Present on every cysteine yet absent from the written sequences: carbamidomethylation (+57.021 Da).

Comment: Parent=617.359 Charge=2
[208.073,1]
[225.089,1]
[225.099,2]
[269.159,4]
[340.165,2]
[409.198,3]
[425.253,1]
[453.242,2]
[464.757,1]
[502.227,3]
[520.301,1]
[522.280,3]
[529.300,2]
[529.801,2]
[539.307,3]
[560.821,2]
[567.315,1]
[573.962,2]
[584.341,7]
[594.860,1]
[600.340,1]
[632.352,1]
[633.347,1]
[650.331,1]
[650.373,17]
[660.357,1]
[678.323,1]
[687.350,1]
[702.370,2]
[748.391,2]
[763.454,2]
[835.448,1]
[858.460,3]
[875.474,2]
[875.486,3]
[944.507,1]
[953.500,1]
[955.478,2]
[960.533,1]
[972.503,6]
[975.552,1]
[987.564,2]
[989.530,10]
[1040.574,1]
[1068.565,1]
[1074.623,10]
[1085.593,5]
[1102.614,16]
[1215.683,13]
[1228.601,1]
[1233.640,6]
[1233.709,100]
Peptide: HRDLKPQNLL
Match probability: 0.90
Alternatives: HRDIKPQNLL (0.05)
I/L variants: identical fragment masses.
Modifications: none
Calculated monoisotopic mass: 1232.6990 Da
Cleavages seen: 6 of 9
Matched peaks (best match):
584.341  y5
409.198  b3
522.280  b4
650.373  b5
875.486  b7
989.530  b8
1102.614  b9
567.315  y5-17
633.347  b5-17
858.460  b7-17
972.503  b8-17
1085.593  b9-17
1074.623  a9
1233.709  precursor
340.165  int PQN

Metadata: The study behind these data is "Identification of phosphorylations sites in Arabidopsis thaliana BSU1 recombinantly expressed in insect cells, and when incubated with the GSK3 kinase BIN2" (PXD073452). Organism(s): Arabidopsis thaliana. The study maps in vitro phosphorylation sites of the Arabidopsis phosphatase BSU1 (Kelch domain, phosphatase domain and full-length protein) expressed in baculovirus-infected insect cells. The proteins were analysed alone (control) or after incubation with the GSK3 kinase BIN2 expressed in E. coli, with ATP and MgCl2. Proteolysis: chymotrypsin.